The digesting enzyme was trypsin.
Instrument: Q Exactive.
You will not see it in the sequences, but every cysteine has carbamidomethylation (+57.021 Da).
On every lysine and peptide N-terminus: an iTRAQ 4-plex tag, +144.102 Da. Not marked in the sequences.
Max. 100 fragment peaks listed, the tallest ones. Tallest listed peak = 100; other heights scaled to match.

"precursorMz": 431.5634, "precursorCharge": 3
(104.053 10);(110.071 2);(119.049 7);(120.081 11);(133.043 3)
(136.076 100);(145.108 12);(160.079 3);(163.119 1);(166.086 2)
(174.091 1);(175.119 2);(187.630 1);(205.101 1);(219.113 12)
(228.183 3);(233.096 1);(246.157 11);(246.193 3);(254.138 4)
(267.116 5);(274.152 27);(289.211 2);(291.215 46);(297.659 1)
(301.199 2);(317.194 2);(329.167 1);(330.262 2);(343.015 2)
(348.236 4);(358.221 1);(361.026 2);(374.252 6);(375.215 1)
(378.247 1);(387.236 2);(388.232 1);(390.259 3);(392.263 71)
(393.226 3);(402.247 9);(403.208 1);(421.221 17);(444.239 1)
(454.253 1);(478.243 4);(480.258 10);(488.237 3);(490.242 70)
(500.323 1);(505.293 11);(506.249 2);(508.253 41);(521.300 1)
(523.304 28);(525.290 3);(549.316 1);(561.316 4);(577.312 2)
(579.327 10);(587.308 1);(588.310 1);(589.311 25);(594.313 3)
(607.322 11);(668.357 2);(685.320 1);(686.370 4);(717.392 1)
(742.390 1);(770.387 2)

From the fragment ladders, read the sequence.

Precursor: m/z 431.5634; charge: 3+; neutral mass: 1291.668 Da.

The y-ion series, read from the C-terminus, with a start of 19.018 (water plus a proton):
y1 291.215: +272.197 = K(+144.10)
y2 392.263: +101.048 = T
y3 523.304: +131.041 = M
y4 686.370: +163.066 = Y
Mass difference, last y ion to MH+: 606.31 = an unread stretch

b ions in order from the N-terminus, measured from a proton (1.007):
b1 274.152: +273.145 = E with the terminal +144.10
b2 421.221: +147.069 = F
b3 508.253: +87.032 = S
b4 607.322: +99.069 = V
b5 770.387: +163.065 = Y
(MH+ - H2O) less the final b ion: 504.28 = an unread stretch

Assigned peptide EFSVYMTK, theoretical mass 1291.673 Da.

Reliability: confident
Labelled peaks: 104.05 imm M; 120.08 imm F; 136.08 imm Y; 145.11 intact tag; 187.63 y(2)-H2O^2+; 205.10 MT-CO internal; 233.10 MT internal; 246.16 a(1); 274.15 b(1); 291.22 y(1); 374.25 y(2)-H2O; 392.26 y(2); 393.23 y(5)^2+; 403.21 b(2)-H2O; 421.22 b(2); 480.26 a(3); 490.24 b(3)-H2O; 505.29 y(3)-H2O; 508.25 b(3); 523.30 y(3); 579.33 a(4); 589.31 b(4)-H2O; 607.32 b(4); 668.36 y(4)-H2O; 686.37 y(4); 742.39 a(5); 770.39 b(5)